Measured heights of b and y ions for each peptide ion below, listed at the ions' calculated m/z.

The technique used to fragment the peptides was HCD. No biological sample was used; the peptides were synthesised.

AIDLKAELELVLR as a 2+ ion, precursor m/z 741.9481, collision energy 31
175.119	12	y1+
185.128	13	b2+
288.203	3	y2+
300.155	73	b3+
387.271	5	y3+
413.239	13	b4+
500.355	9	y4+
535.832	22	y9++
541.334	3	b5+
592.374	27	y10++
612.372	12	b6+
629.398	14	y5+
649.888	29	y11++
706.430	2	y12++
871.525	35	y7+
942.562	100	y8+
983.541	2	b9+
1070.657	37	y9+
1183.741	7	y10+
1298.768	13	y11+

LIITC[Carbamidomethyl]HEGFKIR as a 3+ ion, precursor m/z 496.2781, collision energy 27
175.119	2	y1+
227.175	13	b2+
443.748	4	y7++
523.764	11	y8++
574.287	29	y9++
620.388	4	y5+
630.830	100	y10++
687.372	14	y11++
749.430	3	y6+
886.489	3	y7+
1046.520	1	y8+

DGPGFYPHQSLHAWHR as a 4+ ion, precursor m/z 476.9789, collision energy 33
173.056	12	b2+
175.119	25	y1+
236.123	2	y5+++
249.632	2	y3++
270.108	2	b3+
285.151	10	y4++
312.178	14	y2+
353.680	12	y5++
391.200	25	y9+++
410.222	3	y6++
423.551	53	y10+++
453.738	7	y7++
477.906	17	y11+++
498.257	27	y3+
517.768	16	y8++
526.929	2	y12+++
545.936	20	y13+++
569.294	41	y4+
578.287	9	y14+++
586.297	54	y9++
634.823	100	y10++
706.353	15	y5+
716.355	16	y11++
789.889	3	y12++
818.400	9	y13++
819.437	5	y6+
906.469	14	y7+
1034.528	13	y8+
1171.587	2	y9+
1268.640	1	y10+